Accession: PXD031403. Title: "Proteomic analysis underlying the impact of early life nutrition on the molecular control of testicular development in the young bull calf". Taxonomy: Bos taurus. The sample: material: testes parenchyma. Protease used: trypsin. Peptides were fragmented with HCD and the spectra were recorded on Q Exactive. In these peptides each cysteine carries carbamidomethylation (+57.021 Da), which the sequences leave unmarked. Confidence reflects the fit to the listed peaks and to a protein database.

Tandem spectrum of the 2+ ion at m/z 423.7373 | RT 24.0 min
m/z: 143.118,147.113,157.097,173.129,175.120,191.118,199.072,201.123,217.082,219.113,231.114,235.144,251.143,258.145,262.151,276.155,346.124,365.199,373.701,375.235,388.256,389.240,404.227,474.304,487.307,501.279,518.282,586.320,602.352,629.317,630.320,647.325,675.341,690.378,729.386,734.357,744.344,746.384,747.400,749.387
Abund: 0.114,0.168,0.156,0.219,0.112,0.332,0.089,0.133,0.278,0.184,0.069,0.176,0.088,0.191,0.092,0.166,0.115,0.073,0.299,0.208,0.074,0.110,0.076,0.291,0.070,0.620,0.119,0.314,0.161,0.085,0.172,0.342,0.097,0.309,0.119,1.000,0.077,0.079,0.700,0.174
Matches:
1. VGSEVISR 0.99
Modified residues: none
Molecular formula: C35H63N11O13
Error: -0.7 ppm
Intensity explained: 29%
Bond coverage: 6 of 7
Source protein: TRIO and F-actin binding protein (TRIOBP, F6RV75)
Protein positions: 207-214
Taxon: Bos taurus
Residues whose order the peaks leave open: S3-E4
Ions assigned:
y1 175.120
y2 262.151
y3 375.235
y4 474.304
y6 690.378
y7 747.400
b2 157.097
y5-NH3 586.320
y7-H2O 729.386
y7-H2O^2 365.199